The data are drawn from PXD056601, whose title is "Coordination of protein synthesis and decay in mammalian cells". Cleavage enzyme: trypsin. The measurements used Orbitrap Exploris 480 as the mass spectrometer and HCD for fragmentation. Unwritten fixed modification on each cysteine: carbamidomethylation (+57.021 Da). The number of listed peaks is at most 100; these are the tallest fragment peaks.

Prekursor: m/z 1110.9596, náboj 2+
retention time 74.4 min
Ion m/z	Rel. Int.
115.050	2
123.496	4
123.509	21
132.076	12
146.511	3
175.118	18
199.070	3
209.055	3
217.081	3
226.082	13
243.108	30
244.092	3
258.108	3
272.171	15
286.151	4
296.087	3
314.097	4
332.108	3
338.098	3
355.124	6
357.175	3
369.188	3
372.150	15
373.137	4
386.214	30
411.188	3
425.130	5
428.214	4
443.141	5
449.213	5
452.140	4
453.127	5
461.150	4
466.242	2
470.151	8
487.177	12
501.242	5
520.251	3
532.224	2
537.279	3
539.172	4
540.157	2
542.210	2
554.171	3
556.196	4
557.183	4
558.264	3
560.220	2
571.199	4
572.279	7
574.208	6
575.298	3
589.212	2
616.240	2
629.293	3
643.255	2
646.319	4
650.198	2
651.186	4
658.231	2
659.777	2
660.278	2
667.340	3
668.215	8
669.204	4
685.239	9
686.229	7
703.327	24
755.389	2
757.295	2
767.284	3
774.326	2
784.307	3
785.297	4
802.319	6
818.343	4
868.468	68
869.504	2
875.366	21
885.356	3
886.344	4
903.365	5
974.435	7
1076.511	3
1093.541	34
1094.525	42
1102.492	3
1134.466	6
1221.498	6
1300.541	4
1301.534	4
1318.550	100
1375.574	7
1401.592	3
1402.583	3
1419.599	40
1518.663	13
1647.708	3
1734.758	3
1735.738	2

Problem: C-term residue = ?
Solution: Arginine (R)

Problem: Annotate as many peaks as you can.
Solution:
175.118 y1
272.171 y2
386.214 y3
501.242 y4
572.279 y5
818.343 y7
875.366 y8
974.435 y9
1134.466 y10
1221.498 y11
1318.550 y12
659.777 y12²⁺
1419.599 y13
1518.663 y14
1647.708 y15
243.108 b2
372.150 b3
487.177 b4
574.208 b5
802.319 b7
903.365 b8
369.188 y3-NH3
1300.541 y12-H2O
1301.534 y12-NH3
1401.592 y13-H2O
226.082 b2-NH3
355.124 b3-NH3
470.151 b4-NH3
556.196 b5-H2O
557.183 b5-NH3
685.239 b6-H2O
686.229 b6-NH3
784.307 b7-H2O
785.297 b7-NH3
885.356 b8-H2O
886.344 b8-NH3
774.326 a7
199.070 SE-H2O internal
217.081 SE internal
258.108 QE internal
314.097 EDS-H2O internal
332.108 EDS internal
373.137 QED internal
461.150 EDSE internal
616.240 PSCVGD internal
660.278 y12²⁺ iso1
1402.583 y13-H2O iso1

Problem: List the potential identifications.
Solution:
- NQEDSEVTPSCVGDMADNPR, probability 99%